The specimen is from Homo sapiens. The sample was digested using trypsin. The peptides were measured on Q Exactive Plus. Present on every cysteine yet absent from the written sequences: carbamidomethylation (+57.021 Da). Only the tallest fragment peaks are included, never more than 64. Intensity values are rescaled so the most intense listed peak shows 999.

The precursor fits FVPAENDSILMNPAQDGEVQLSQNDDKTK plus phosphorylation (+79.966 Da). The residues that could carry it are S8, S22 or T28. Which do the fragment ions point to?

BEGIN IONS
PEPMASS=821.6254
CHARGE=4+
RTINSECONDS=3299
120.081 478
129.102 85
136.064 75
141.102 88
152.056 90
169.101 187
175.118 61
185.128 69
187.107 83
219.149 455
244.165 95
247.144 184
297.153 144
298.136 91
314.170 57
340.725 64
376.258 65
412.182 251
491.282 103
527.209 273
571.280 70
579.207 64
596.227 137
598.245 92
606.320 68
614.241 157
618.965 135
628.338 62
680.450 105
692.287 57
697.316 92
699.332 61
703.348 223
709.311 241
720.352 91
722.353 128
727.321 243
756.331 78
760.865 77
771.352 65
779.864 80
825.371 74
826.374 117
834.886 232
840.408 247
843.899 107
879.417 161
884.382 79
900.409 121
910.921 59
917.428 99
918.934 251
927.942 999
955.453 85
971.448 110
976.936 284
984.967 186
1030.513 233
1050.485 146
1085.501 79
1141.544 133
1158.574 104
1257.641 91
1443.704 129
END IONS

S22 is the modified position, so the peptide reads FVPAENDSILMNPAQDGEVQLS[Phospho]QNDDKTK. ion(s): y4+ at 491.282, y5+ at 606.320 and y6+ at 720.352 | fits: S22 | does not fit: T28. The modification must be on S22, not on S8, to fit y13++ at 771.352 and y17++ at 976.936.

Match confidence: secure
Peak labels: y17-H3PO4++ at 927.942, imm. F at 120.081, a2+ at 219.149, y17++ at 976.936, int(PAEND) at 527.209, int(PAEN) at 412.182, y9-H3PO4+ at 1030.513, y18-H3PO4++ at 984.967, b2+ at 247.144, y16-H3PO4++ at 879.417, int(PAENDS) at 614.241, y19-H3PO4++ at 1050.485, y13-H3PO4+ at 1443.704, y13-H3PO4++ at 722.353, y15-H3PO4++ at 843.899, y10-H3PO4+ at 1158.574, y4+ at 491.282, y8-H3PO4+ at 917.428, int(PAQDGE) at 598.245, y6+ at 720.352, y11-H3PO4+ at 1257.641, y1-H2O+ at 129.102, b9-H2O+ at 955.453, y14-H3PO4++ at 779.864, y15-NH3++ at 884.382, b7-NH3+ at 756.331, y5+ at 606.320, y3+ at 376.258, y13++ at 771.352